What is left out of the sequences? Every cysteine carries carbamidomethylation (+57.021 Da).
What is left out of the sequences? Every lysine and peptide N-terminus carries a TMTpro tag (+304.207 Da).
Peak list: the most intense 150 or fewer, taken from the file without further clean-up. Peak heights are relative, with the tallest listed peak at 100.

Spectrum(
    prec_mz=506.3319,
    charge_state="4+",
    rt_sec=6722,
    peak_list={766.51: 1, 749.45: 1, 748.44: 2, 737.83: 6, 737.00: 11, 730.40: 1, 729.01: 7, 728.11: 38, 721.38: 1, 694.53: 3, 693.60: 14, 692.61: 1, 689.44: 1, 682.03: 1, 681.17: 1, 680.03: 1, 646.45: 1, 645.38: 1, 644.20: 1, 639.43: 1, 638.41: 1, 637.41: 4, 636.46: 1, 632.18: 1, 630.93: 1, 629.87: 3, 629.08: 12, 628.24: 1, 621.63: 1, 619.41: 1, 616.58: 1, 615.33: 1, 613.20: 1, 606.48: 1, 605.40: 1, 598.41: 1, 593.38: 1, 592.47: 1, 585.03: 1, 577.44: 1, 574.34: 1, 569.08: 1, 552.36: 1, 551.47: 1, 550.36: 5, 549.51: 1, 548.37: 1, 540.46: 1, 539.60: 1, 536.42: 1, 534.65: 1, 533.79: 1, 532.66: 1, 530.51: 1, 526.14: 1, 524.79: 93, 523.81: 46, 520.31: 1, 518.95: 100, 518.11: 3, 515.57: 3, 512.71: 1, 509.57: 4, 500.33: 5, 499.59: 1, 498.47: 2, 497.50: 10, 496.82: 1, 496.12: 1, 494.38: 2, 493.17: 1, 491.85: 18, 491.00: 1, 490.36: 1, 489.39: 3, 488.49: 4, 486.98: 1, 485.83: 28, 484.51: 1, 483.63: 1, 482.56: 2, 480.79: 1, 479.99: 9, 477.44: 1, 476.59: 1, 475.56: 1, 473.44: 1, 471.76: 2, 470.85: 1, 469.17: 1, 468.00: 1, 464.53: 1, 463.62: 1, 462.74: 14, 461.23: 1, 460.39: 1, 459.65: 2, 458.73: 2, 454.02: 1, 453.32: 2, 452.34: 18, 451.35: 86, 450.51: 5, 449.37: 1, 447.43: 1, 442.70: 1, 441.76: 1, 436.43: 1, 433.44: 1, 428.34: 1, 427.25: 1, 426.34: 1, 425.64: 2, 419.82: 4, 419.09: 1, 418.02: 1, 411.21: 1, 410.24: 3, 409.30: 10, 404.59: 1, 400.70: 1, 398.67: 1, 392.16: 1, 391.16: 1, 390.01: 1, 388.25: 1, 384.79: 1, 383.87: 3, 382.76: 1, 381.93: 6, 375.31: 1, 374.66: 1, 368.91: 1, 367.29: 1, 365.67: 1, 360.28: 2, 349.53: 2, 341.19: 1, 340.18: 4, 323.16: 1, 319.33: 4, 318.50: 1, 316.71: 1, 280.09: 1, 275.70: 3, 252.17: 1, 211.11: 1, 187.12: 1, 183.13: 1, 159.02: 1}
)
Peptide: KLPVPLESVK
Conf.: 0.98
Calculated mass: 2021.3070 Da
Share of listed intensity explained: 37%
Order not shown by the fragments: K1-V4, P5-L6
Labelled peaks:
mz,ion
451.35,y1+
523.81,b4++
728.11,b8-H2O++
452.34,y1+ isotope
693.60,b7++
629.08,b6++
737.00,b8++
479.99,y6-H2O++
550.36,y2+
319.33,y3++
637.41,y3+
275.70,y2++
383.87,y4++
551.47,y2+ isotope
638.41,y3+ isotope

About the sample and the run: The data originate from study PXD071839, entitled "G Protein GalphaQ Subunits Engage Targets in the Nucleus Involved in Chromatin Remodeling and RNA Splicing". The sample derives from Homo sapiens. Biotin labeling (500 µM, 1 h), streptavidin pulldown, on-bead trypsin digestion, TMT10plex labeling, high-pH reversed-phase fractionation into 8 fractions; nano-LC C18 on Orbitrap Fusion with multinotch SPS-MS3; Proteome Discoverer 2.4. Experimental condition: strain: HEK293A; material: cells; extract: streptavidin pulldown of biotinylated proteins; multiplexed conditions: Galphaq(Q209L)-TurboID, Galphaq(wild type)-TurboID, TurboID-CaaX control. Proteolysis was carried out with trypsin. For these measurements the instrument was Orbitrap Fusion and fragmentation was done by CID. MS2 resolution: low (0.5 m/z tolerance).